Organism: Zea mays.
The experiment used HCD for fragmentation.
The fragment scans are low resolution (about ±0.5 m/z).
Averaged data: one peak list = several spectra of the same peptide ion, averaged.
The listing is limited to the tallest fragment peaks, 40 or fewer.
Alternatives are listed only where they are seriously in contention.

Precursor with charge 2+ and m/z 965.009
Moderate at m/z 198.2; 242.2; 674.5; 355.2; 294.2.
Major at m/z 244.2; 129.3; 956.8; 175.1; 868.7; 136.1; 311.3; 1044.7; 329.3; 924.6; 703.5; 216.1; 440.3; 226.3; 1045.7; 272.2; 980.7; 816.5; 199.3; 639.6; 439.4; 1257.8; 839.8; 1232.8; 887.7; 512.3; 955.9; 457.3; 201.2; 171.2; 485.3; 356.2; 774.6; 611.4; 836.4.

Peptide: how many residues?
17 amino acid residues.

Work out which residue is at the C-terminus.
Lysine [K].

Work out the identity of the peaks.
m/z 244.2: y2
m/z 485.3: y4
m/z 703.5: y6
m/z 816.5: y7
m/z 1044.7: y9
m/z 1257.8: y11
m/z 216.1: b2
m/z 329.3: b3
m/z 457.3: b4
m/z 226.3: y2-H2O
m/z 355.2: y3-NH3
m/z 198.2: b2-H2O
m/z 311.3: b3-H2O
m/z 440.3: b4-NH3
m/z 955.9: parent-H2O++
m/z 1045.7: y9 isotope

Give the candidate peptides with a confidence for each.
QSLQSQNVDLLAM[Oxidation]LQPK (prob. 99%)

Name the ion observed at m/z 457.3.
The peak at m/z 457.3 belongs to b4, i.e. the first 4 residues (QSLQ), charge 1+.